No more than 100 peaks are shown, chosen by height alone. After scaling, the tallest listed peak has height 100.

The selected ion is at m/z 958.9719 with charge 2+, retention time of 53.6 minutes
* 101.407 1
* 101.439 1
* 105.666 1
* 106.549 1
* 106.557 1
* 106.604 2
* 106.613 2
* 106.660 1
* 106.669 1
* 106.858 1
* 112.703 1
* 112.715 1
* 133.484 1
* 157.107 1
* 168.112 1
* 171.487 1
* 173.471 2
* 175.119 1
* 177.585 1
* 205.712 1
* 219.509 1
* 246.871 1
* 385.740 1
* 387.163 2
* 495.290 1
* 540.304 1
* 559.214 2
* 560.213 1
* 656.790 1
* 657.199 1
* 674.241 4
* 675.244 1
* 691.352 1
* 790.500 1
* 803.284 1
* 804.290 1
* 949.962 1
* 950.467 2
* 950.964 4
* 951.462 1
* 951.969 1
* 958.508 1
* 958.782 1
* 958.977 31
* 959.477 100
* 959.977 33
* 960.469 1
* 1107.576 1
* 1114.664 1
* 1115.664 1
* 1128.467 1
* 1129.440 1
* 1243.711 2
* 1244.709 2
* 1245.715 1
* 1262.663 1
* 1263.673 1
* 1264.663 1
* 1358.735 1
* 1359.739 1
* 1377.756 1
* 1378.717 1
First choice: RDDGDDEPVEIAFIGLR [0.90]
Mods: none | Chemical formula: C82H129N23O30 | Theoretical neutral mass: 1915.9276 Da | Precursor mass error: +0.9 ppm | Matched intensity: 28% | Bond coverage: 6 of 16 | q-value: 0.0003
Fragment ions: y1-H2O (157.107), y1 (175.119), b3 (387.163), b5 (559.214), b5 iso1 (560.213), b12++ (656.790), b6 (674.241), b6 iso1 (675.244), b7 (803.284), b7 iso1 (804.290), precursor-H2O++ (949.962), precursor-NH3++ (950.467), precursor-NH3++ iso1 (950.964), precursor-NH3++ iso2 (951.462), precursor-NH3++ iso3 (951.969), precursor++ (958.977), y10 (1114.664), y10 iso1 (1115.664), y11 (1243.711), y11 iso1 (1244.709), y11 iso2 (1245.715), y12 (1358.735), y12 iso1 (1359.739)

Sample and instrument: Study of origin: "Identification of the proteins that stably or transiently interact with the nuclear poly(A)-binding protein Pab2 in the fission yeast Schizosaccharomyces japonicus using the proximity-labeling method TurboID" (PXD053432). Sample source (organism): Schizosaccharomyces japonicus. Cells lysed in RIPA buffer; biotinylated proteins captured on streptavidin beads, trypsin-digested, desalted on SOLAµ plates; label-free nanoLC-MS/MS (Easy-nLC 1200, 60-min C18 gradient) on Orbitrap Fusion; MaxQuant search. Sample details: material: vegetative cells; genotype: Pab2-TurboID fusion; treatment: bait: Pab2-TurboID proximity labeling; extract: streptavidin enrichment of biotinylated proteins. Protein digestion was performed with trypsin. These are HCD spectra acquired on Orbitrap Fusion.